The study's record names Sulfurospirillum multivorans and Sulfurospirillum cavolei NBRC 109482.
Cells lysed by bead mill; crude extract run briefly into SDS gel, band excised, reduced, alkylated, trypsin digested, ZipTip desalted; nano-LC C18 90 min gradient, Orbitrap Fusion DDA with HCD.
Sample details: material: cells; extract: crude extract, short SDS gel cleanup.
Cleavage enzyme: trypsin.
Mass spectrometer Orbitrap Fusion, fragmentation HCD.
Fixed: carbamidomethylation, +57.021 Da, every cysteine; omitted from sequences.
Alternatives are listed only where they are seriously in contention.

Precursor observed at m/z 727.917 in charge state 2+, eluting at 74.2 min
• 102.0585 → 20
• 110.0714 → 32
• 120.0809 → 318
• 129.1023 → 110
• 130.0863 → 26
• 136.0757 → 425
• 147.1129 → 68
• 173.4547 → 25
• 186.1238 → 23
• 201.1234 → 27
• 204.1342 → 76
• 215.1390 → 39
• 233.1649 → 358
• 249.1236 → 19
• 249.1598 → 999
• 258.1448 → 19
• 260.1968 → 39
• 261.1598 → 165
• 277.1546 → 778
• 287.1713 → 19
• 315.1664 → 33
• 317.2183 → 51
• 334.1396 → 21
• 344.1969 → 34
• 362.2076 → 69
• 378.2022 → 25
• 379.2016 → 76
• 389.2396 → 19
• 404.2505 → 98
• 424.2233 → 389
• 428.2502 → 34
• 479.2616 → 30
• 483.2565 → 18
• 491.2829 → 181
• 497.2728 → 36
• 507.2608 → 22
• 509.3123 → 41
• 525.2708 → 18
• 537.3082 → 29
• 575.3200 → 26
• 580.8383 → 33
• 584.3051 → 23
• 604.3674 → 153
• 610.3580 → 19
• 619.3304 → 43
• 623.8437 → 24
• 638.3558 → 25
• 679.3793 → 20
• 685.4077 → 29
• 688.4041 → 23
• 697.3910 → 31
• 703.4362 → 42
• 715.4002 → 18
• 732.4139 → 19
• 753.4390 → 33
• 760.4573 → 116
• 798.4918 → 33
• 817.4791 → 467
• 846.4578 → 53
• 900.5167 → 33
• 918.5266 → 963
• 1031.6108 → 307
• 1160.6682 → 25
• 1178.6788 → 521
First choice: YIFITGGVLSSLGK [0.99]
Calculated mass: 1453.8181 Da | Matched intensity: 90% | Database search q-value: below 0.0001 | Protein match: CTP synthase (pyrG, A0AA86E141) | Organism: Sulfurospirillum multivorans | Neutral mass: 1453.819 Da | Residues the ladder does not order: Y1-I2
Peak labels:
- imm. F, 120.08
- y(1)-H2O, 129.10
- y(1)-NH3, 130.09
- imm. Y, 136.08
- y(1), 147.11
- y(2)-H2O, 186.12
- internal-LS, 201.12
- y(2), 204.13
- internal-IT, 215.14
- internal-IF-CO, 233.16
- a(2), 249.16
- internal-SLG, 258.14
- internal-IF, 261.16
- b(2), 277.15
- internal-TGGV, 315.17
- y(3), 317.22
- internal-FIT-H2O, 344.20
- internal-FIT, 362.21
- y(4), 404.25
- b(3), 424.22
- y(5), 491.28
- a(4), 509.31
- b(4), 537.31
- y(12)-H2O^2, 580.84
- y(6), 604.37
- a(5), 610.36
- b(5), 638.36
- y(7), 703.44
- y(8), 760.46
- y(9), 817.48
- y(10)-H2O, 900.52
- y(10), 918.53
- y(11), 1031.61
- y(12)-H2O, 1160.67
- y(12), 1178.68
Further peaks fit a co-eluting peptide: KIALAMGLFSSNVNITEIEK (3+, m/z 726.73): y(3) 389.24, y(5) 619.33, b(7) 685.41, y(6) 732.41, b(8) 798.49, y(7) 846.46